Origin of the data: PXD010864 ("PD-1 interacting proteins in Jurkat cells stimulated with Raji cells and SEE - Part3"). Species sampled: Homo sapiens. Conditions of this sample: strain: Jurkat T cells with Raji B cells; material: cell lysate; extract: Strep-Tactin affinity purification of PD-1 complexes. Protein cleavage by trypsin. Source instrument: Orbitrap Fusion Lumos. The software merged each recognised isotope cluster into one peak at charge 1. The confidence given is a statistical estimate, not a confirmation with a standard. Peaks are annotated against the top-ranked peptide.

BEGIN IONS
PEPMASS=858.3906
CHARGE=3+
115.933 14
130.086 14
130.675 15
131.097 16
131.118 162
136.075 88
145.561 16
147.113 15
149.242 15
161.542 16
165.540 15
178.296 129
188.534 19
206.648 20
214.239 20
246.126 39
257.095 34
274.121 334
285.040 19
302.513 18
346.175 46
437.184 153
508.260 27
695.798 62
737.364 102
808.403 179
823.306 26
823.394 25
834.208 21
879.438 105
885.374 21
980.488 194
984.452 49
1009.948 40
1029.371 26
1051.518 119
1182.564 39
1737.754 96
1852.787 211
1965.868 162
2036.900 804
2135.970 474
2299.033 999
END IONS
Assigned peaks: no assignments
Best match: unidentified
Precursor neutral mass: 2572.150 Da